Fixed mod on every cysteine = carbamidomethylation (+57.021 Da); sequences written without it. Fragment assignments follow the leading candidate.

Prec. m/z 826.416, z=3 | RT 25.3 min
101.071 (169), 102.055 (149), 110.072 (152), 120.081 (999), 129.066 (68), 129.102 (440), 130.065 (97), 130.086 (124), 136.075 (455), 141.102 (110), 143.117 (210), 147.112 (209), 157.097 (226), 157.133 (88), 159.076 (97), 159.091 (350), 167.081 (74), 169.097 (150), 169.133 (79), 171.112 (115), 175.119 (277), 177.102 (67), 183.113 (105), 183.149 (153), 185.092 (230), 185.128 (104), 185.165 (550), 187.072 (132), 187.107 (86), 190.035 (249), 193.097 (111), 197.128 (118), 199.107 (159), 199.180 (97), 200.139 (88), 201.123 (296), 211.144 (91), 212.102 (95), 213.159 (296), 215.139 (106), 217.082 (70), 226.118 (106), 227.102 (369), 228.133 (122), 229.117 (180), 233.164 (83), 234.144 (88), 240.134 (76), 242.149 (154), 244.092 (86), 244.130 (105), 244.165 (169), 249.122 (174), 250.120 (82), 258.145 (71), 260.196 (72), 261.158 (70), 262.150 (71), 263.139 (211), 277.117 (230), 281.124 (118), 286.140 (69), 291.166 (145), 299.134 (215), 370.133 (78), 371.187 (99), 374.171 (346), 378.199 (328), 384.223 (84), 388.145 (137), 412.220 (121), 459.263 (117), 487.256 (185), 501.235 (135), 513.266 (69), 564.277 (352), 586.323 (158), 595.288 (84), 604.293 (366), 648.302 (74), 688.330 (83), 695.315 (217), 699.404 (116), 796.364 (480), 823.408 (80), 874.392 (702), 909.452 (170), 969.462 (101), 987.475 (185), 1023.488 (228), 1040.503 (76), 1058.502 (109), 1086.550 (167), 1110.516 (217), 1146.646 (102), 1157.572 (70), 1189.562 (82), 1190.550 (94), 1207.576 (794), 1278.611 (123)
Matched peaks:
ion	m/z
y1	147.112
y2	234.144
y3	291.166
y4	378.199
y5	564.277
y6	695.315
y7	796.364
y8	909.452
y9	1023.488
y10	1110.516
y11	1207.576
y11²⁺	604.293
y12	1278.611
b2	213.159
b5	586.323
b6	699.404
b11	1086.550
y1-H2O	129.102
y1-NH3	130.086
y11-H2O	1189.562
y11-NH3	1190.550
y11-H2O²⁺	595.288
a2	185.165
internal-LGG	228.133
internal-PSN-H2O	281.124
internal-PSN	299.134
internal-PEF	374.171
internal-PSNL	412.220
internal-LPEF	487.256
internal-PSNLT	513.266
immonium E	102.055
immonium F	120.081
immonium W	159.091
Best hit: VLPEFLGGSADLAPSNLTMWSGSK (prob. 0.99)
Modifications: none
Chemical formula: C111H173N27O35S
Matched intensity: 48%
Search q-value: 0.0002

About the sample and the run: Enzymatic digestion was performed using trypsin. Setup: Q Exactive HF, HCD.